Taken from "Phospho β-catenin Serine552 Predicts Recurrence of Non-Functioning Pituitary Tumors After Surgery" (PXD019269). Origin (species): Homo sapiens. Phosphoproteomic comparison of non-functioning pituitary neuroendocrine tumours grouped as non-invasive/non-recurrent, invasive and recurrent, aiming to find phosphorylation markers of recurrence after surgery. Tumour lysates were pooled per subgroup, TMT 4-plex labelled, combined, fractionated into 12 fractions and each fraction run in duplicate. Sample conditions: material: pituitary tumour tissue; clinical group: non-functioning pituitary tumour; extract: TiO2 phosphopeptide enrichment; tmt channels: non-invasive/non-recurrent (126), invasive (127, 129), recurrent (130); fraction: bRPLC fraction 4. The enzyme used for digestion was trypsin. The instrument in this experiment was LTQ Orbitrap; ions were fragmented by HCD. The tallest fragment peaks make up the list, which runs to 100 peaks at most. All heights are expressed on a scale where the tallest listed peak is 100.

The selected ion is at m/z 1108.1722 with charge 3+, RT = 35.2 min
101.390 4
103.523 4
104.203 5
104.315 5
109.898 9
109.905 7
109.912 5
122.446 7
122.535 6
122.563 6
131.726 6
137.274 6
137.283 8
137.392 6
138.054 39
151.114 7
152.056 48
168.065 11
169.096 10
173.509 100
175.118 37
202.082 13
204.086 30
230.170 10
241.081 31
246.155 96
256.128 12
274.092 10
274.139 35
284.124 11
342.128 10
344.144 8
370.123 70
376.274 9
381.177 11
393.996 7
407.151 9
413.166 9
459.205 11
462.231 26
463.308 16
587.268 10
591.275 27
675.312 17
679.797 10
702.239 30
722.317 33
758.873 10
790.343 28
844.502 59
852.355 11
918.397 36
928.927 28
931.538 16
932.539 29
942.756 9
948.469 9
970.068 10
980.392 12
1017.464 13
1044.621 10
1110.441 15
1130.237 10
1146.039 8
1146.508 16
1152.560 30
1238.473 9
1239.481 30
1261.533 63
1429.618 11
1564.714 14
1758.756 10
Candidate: [+229.1629]-DGGSEDQVEDPALSEPGEEPQRPSPSEPGT
ID confidence: strong, 90%
Modified residues: a TMT 6/10/11-plex tag on the N-terminus
Calculated mass: 3321.4960 Da
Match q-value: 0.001
Source protein: Protein phosphatase 1 regulatory subunit 1B (PPP1R1B, Q9UD71)
Protein's organism: Homo sapiens
Observed mass: 3321.495 Da
Residues the ladder does not order: D1-E5, P11-A12, L13-E15, P16-E19, P20-S24, P25-E27, P28-T30
Assigned peaks: 1261.533 -> b10, 918.397 -> b7, 274.139 -> y3, 1152.560 -> y11, 790.343 -> b6, 675.312 -> b5, 1146.508 -> b9, 1564.714 -> y15, 1017.464 -> b8, 202.082 -> internal-GGS, 256.128 -> y3-18, 284.124 -> internal-DPA, 1429.618 -> b12, 587.268 -> y6, 230.170 -> whole tag, 342.128 -> internal-EDP, 413.166 -> internal-EDPA, 344.144 -> internal-VED